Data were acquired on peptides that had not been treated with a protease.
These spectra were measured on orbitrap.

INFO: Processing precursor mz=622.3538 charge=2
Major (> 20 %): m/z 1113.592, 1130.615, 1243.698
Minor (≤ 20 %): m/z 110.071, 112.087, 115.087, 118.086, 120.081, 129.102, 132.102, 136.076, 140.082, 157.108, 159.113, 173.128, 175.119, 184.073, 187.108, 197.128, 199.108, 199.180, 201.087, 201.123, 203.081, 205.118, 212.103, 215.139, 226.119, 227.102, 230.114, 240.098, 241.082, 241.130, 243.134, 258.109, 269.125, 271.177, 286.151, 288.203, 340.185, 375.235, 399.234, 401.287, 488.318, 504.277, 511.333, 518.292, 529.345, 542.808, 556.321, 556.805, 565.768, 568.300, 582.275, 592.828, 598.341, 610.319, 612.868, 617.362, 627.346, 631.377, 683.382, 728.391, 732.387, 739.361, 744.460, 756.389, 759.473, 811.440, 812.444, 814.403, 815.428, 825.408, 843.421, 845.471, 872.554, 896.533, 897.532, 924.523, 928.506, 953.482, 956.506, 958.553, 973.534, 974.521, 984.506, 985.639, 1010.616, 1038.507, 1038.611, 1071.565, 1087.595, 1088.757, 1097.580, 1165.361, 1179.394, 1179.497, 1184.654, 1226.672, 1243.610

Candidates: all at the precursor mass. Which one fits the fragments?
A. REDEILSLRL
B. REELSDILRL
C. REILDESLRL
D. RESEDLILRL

Option: C; peptide: REILDESLRL. Number of matched b and y ions: 11 for A, 9 for B, 16 for C and 9 for D.

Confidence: high
Labelled peaks:
imm(R-17): 112.087
y1: 132.102
b2-17: 269.125
y2-17: 271.177
b2: 286.151
y2: 288.203
b3: 399.234
y3: 401.287
y4: 488.318
b9^2: 556.805
b5-17: 610.319
y5: 617.362
b5: 627.346
a6: 728.391
y6: 732.387
b6-17: 739.361
b6: 756.389
a7: 815.428
b7-18: 825.408
b7: 843.421
y7: 845.471
a8: 928.506
b8: 956.506
y8: 958.553
y9: 1087.595
precursor: 1243.698
Probable second peptide in the scan: RLIQGDQILSV (2+), giving y1 118.086, y2 205.118, b4 511.333, b6 683.382, b7 811.440, b8 924.523